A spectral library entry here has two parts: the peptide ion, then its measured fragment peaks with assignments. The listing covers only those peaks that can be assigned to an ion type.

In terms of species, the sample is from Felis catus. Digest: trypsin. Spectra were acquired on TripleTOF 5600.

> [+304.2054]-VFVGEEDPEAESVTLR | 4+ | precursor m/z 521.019
102.054   7.5 (imm E)
157.096   3.5 (VG internal)
158.093   5.6 (y1-NH3+)
159.111   8.1 (SV-CO internal)
173.090   4.6 (EA-CO internal)
175.118   22.5 (y1+)
185.092   2.9 (DP-CO internal)
187.069   19.9 (GE internal)
187.105   3.6 (SV internal)
199.107   13.0 (PE-CO internal)
201.087   7.7 (EA internal)
213.085   8.1 (DP internal)
227.067   3.4 (ED-H2O internal)
227.101   23.0 (PE internal)
241.079   6.5 (EE-H2O internal)
245.076   4.9 (ED internal)
247.144   3.3 (FV internal)
259.092   2.8 (EE internal)
271.172   3.2 (y2-NH3+)
288.203   5.4 (y2+)
305.211   19.0 (whole tag)
316.113   4.7 (GEE internal)
324.117   3.3 (EDP-H2O internal)
342.127   2.9 (EDP internal)
376.283   17.9 (a1+)
389.253   26.6 (y3+)
404.278   100.0 (b1+)
488.322   12.4 (y4+)
523.355   11.1 (a2+)
551.346   59.4 (b2+)
575.347   42.8 (y5+)
650.410   8.5 (b3+)
686.383   9.1 (y6-H2O+)
704.388   15.2 (y6+)
707.440   7.7 (b4+)
775.438   37.2 (y7+)
904.477   9.3 (y8+)
965.526   2.9 (b6+)
983.522   3.8 (y9-H2O+)
1001.541   28.3 (y9+)
1080.546   7.1 (b7+)
1116.535   3.1 (y10+)
Match confidence: very strong

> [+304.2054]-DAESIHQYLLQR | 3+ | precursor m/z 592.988
102.055   2.5 (imm E)
110.071   81.6 (imm H)
112.087   2.7 (imm R-NH3)
136.075   3.8 (imm Y)
158.090   3.2 (y1-NH3+)
175.118   23.1 (y1+)
242.150   4.9 (LQ internal)
251.149   3.0 (IH internal)
264.134   6.1 (QY-CO internal)
277.152   6.3 (YL internal)
286.151   14.3 (y2-NH3+)
292.128   9.3 (QY internal)
303.178   6.1 (y2+)
305.211   4.5 (whole tag)
379.210   2.3 (IHQ internal)
392.237   3.4 (a1+)
399.237   6.2 (y3-NH3+)
416.261   11.1 (y3+)
420.237   55.6 (b1+)
429.187   4.7 (HQY internal)
463.280   7.2 (a2+)
491.277   25.1 (b2+)
518.297   2.7 (QYLL internal)
529.351   17.7 (y4+)
620.314   46.9 (b3+)
679.371   8.1 (y11++)
689.340   39.5 (b4-H2O+)
692.412   64.0 (y5+)
707.347   51.3 (b4+)
792.432   10.1 (a5+)
802.423   23.8 (b5-H2O+)
803.450   15.8 (y6-NH3+)
820.426   11.5 (b5+)
820.460   100.0 (y6+)
940.499   2.7 (y7-NH3+)
957.485   5.7 (b6+)
957.529   30.0 (y7+)
1085.545   10.1 (b7+)
1157.637   4.2 (y9+)
1248.610   3.6 (b8+)
Match confidence: very strong

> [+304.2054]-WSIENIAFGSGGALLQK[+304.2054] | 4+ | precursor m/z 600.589
159.094   7.8 (imm W)
184.070   9.6 (GSG-H2O internal)
186.085   7.7 (GGA internal)
202.081   12.9 (GSG internal)
242.152   10.5 (GAL internal)
273.118   10.5 (SGGA internal)
305.210   36.1 (whole tag)
357.175   7.5 (IEN internal)
451.317   100.0 (y1+)
463.298   12.5 (a1+)
491.290   66.0 (b1+)
550.324   14.8 (a2+)
560.321   27.7 (b2-H2O+)
561.364   8.9 (y2-H2O+)
562.344   54.5 (y2-NH3+)
578.321   73.2 (b2+)
579.366   29.1 (y2+)
663.419   12.2 (a3+)
673.394   22.0 (b3-H2O+)
691.399   51.2 (b3+)
692.470   27.7 (y3+)
792.448   8.7 (a4+)
805.547   7.5 (y4+)
820.445   50.3 (b4+)
934.506   91.5 (b5+)
1047.580   12.0 (b6+)
1101.582   7.8 (b7-NH3+)
1118.603   21.8 (b7+)
1265.680   8.3 (b8+)
Match confidence: very strong

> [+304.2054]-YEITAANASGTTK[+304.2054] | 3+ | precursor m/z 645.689
136.076   5.5 (imm Y)
145.096   5.4 (TA-CO internal)
158.090   13.0 (AN-CO internal)
173.092   8.7 (TA internal)
186.087   23.0 (AN internal)
257.124   12.6 (AAN internal)
440.284   10.5 (a1+)
451.319   46.6 (y1+)
468.271   48.2 (b1+)
552.363   33.4 (y2+)
569.323   15.3 (a2+)
597.316   100.0 (b2+)
682.419   4.9 (a3+)
692.417   9.8 (y4-H2O+)
710.396   33.5 (b3+)
710.423   60.4 (y4+)
779.456   9.2 (y5-H2O+)
793.445   51.6 (b4-H2O+)
797.461   21.9 (y5+)
811.464   28.4 (b4+)
854.492   7.6 (a5+)
864.470   24.6 (b5-H2O+)
868.510   4.9 (y6+)
882.476   28.6 (b5+)
925.526   5.6 (a6+)
953.523   14.8 (b6+)
964.533   5.2 (y7-H2O+)
1035.553   4.5 (y8-H2O+)
1067.554   10.5 (b7+)
1138.599   12.5 (b8+)
Match confidence: very strong

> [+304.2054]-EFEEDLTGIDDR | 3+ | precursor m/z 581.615
102.055   10.5 (imm E)
158.093   15.0 (y1-NH3+)
175.118   50.3 (y1+)
290.148   67.5 (y2+)
305.210   15.1 (whole tag)
388.149   7.2 (y3-NH3+)
405.173   10.0 (y3+)
434.255   100.0 (b1+)
518.249   7.8 (y4+)
553.327   16.7 (a2+)
575.278   41.9 (y5+)
676.333   39.8 (y6+)
682.374   17.2 (a3+)
710.354   22.9 (b3+)
789.415   11.6 (y7+)
839.413   14.4 (b4+)
904.446   7.2 (y8+)
954.438   40.0 (b5+)
Match confidence: very strong

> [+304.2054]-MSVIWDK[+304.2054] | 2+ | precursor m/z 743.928
159.090   4.0 (imm W)
436.256   21.6 (b1+)
451.317   33.5 (y1+)
505.278   7.9 (b2-H2O+)
523.289   14.0 (b2+)
566.335   7.6 (y2+)
594.352   6.0 (a3+)
604.341   13.1 (b3-H2O+)
622.352   26.8 (b3+)
735.407   14.7 (prec-NH3++)
735.429   20.9 (b4+)
752.424   15.8 (y3+)
865.504   10.0 (y4+)
921.528   4.2 (b5+)
964.576   4.1 (y5+)
1033.606   2.0 (y6-H2O+)
1036.539   14.6 (b6+)
1051.623   9.3 (y6+)
1486.849   100.0 (prec+)
Match confidence: very strong